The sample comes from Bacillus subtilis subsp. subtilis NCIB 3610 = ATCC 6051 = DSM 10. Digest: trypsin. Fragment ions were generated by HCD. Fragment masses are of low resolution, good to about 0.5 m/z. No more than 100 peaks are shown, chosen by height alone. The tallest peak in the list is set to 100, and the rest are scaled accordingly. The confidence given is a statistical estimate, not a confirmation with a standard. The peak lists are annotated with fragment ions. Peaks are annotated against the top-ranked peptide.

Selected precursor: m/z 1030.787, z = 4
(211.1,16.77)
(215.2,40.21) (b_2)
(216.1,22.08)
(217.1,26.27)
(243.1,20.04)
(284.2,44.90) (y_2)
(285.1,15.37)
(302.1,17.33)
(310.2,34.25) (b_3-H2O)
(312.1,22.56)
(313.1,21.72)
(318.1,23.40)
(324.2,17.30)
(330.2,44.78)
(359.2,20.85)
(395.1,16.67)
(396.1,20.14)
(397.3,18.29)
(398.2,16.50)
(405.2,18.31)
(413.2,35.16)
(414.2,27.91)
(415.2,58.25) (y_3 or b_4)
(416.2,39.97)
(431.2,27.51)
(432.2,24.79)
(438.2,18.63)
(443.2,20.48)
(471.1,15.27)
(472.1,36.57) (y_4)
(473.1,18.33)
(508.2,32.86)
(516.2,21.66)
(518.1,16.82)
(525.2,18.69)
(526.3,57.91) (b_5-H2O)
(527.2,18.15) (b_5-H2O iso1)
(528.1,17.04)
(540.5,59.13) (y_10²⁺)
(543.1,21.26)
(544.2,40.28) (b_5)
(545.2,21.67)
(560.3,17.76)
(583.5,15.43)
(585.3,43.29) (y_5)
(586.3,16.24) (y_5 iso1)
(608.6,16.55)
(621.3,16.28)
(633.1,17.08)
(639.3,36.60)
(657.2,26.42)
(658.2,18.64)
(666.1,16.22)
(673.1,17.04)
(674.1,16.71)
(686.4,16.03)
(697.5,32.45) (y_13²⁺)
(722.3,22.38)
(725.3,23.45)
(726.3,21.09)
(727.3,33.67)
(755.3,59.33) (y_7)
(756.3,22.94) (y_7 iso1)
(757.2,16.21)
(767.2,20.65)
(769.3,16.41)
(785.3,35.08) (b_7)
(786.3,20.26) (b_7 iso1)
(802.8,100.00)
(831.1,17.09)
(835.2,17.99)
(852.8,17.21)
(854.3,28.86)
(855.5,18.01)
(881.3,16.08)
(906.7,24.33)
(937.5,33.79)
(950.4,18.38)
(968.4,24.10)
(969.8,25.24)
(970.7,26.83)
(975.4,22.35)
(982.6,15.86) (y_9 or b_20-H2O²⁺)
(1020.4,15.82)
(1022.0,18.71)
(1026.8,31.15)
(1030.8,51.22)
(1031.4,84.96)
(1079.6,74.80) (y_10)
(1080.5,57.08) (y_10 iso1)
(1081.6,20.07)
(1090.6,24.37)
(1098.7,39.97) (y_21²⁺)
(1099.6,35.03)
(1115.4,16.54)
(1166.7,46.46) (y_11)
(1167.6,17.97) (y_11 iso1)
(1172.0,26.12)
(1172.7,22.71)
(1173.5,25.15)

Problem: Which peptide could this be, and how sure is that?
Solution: LTLSELQGGSFTITNGGTFGSLM[Oxidation]STPILNSPQVGILGMHK
Posterior probability: 99%

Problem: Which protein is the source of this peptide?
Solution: Dihydrolipoyllysine-residue succinyltransferase component of 2-oxoglutarate dehydrogenase complex (odhB, P16263), residues 322 to 361.

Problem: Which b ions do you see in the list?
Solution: b2, b5 and b7.

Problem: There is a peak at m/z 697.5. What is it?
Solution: The peak at m/z 697.5 belongs to y_13²⁺, i.e. the last 13 residues (LNSPQVGILGMHK), charge 2+.